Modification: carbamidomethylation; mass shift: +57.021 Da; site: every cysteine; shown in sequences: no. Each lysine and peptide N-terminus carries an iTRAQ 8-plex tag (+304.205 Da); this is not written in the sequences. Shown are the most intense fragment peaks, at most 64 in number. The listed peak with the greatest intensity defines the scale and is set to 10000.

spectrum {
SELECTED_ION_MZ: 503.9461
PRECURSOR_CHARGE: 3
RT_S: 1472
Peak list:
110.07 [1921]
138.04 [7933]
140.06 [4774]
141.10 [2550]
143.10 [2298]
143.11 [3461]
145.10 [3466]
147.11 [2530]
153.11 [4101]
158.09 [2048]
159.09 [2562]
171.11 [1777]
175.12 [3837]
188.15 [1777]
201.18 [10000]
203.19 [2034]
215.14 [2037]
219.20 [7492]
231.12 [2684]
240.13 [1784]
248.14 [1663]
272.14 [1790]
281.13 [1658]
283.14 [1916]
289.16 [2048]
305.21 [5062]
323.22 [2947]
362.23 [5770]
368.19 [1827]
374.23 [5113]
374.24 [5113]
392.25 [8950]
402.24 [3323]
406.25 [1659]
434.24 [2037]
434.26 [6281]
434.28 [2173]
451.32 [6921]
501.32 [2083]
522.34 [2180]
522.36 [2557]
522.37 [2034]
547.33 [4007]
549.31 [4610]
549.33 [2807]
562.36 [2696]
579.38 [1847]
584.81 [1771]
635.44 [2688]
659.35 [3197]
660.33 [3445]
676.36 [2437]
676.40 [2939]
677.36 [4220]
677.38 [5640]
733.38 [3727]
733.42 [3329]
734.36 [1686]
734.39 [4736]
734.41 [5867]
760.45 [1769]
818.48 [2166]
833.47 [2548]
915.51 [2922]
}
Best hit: SIGNGVEFLNR
P(correct): 0.55
Could also be: SIGNGVQFLNR via the M+1 peak (prob. 0.45)
Another sequence also explains some of the peaks.
Neutral mass: 1508.816 Da
Fragment assignments (best match): 175.12: y1, 289.16: y2, 402.24: y3, 549.31: y4, 392.25: b1, 562.36: b3, 676.40: b4, 733.42: b5, 158.09: y1-NH3, 272.14: y2-NH3

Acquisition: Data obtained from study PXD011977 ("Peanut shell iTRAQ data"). organism=Arachis hypogaea. Conditions of this sample: run type: fraction series; material: shell; extract: high-pH reversed-phase peptide fraction; itraq channels: mixed treatment conditions. The digestion used trypsin. Instrument = TripleTOF 5600.